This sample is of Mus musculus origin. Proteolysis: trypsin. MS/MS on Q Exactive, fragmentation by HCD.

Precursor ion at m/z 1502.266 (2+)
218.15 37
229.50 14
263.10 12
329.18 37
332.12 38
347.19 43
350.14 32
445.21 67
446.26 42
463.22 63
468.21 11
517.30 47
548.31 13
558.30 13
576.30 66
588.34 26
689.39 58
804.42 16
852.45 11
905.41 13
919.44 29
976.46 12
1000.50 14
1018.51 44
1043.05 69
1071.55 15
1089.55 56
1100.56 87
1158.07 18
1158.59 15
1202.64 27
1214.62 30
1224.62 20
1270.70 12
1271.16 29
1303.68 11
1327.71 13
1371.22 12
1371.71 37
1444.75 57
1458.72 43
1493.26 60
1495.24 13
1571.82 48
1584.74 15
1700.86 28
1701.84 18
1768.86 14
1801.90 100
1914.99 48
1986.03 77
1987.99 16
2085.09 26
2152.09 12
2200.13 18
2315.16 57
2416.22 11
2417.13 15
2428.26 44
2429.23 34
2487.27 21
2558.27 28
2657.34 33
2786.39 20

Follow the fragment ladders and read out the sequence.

From precursor m/z 1502.266 and charge 2+, the neutral mass comes to 3002.517 Da.

y ladder (C-terminus first), start = water + proton (19.018):
y2 218.15: +199.13 = a gap (could be A + K, in either order)
y3 347.19: +129.04 = E
y4 446.26: +99.07 = V
y5 517.30: +71.04 = A
y6 588.34: +71.04 = A
y8 852.45: +264.11 = a gap (could be T + Y, in either order)
y 1224.62: +372.17 = possibly W + W
y 1371.71: +147.09 = F
y 1458.72: +87.01 = S
y 1571.82: +113.10 = L/I
y 1700.86: +129.04 = E
y 1801.90: +101.04 = T
y 1914.99: +113.09 = L/I
y 1986.03: +71.04 = A
y 2085.09: +99.06 = V
y 2200.13: +115.04 = D
Last y ion to whole peptide (MH+): 803.39 = an open gap

b ladder (N-terminus first), start = proton (1.007):
b2 263.10: +262.09 = a gap (could be D + F, or M + M, in either order)
b3 350.14: +87.04 = S
b4 463.22: +113.08 = L/I
b5 576.30: +113.08 = L/I
b6 689.39: +113.09 = L/I
b7 804.42: +115.03 = D
b8 919.44: +115.02 = D
b9 1018.51: +99.07 = V
b10 1089.55: +71.04 = A
b11 1202.64: +113.09 = L/I
b12 1303.68: +101.04 = T
b 2152.09: +848.41 = an open gap
b 2315.16: +163.07 = Y
b 2416.22: +101.06 = T
b 2487.27: +71.05 = A

Partial sequence: [262.09 Da]SLLLDDVALTELSF[372.17 Da]YTAAVE[199.13 Da]. I and L are not distinguished.

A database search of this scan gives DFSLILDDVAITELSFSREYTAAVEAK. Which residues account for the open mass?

262.09 = DF (calculated 262.095)
372.17 = SRE (calculated 372.176)
199.13 = AK (calculated 199.132)
The whole peptide comes to 3002.512 Da, against 3002.517 measured.

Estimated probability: 99%
Marked peaks:
218.15: y2
263.10: b2
329.18: y3-H2O
332.12: b3-H2O
347.19: y3
350.14: b3
445.21: b4-H2O
446.26: y4
463.22: b4
517.30: y5
548.31: a5
558.30: b5-H2O
576.30: b5
588.34: y6
689.39: b6
804.42: b7
852.45: y8
919.44: b8
1000.50: b9-H2O
1018.51: b9
1043.05: y19(2+)
1071.55: b10-H2O
1089.55: b10
1100.56: y20(2+)
1158.07: b20(2+)
1202.64: b11
1214.62: y22(2+)
1224.62: y11
1271.16: y23(2+)
1303.68: b12
1327.71: y24(2+)
1371.22: y25(2+)
1371.71: y12
1444.75: y26(2+)
1458.72: y13
1493.26: prec-H2O(2+)
1571.82: y14
1700.86: y15
1801.90: y16
1914.99: y17
1986.03: y18
2085.09: y19
2152.09: b19
2200.13: y20
2315.16: b20
2416.22: b21
2428.26: y22
2487.27: b22
2558.27: b23
2657.34: b24
2786.39: b25